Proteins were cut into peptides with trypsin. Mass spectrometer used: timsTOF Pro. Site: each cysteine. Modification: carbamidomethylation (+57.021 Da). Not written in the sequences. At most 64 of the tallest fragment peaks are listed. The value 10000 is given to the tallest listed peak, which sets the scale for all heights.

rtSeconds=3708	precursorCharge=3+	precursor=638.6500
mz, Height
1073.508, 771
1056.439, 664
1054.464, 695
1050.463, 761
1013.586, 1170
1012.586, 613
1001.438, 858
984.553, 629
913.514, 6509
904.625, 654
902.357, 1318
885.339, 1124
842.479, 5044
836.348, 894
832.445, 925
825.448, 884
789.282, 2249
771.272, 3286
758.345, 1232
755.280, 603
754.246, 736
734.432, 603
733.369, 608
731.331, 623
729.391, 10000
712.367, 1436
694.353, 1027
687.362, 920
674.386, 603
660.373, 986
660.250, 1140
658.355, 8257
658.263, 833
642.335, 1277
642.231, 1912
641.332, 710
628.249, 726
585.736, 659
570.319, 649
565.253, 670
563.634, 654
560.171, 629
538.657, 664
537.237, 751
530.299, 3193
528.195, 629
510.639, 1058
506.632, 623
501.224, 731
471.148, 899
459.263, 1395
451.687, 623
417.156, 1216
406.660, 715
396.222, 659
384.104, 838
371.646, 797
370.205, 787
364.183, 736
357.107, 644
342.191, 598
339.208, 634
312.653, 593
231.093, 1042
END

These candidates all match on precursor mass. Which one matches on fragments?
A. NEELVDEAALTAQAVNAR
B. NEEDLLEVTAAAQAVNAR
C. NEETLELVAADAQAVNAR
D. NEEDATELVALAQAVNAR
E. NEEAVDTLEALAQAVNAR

D fits best.

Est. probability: 99%
Fragment matches: 729.391 = y7, 658.355 = y6, 913.514 = y9, 842.479 = y8, 771.272 = b7-H2O, 530.299 = y5, 789.282 = b7, 642.231 = b6-H2O, 712.367 = y7-NH3, 459.263 = y4, 902.357 = b8, 417.156 = int(EDAT), 660.250 = b6, 885.339 = b8-NH3, 231.093 = int(TE), 825.448 = y8-NH3, 1001.438 = b9, 370.205 = int(AQAV), 641.332 = y6-NH3, 1054.464 = b10-H2O, 1012.586 = y10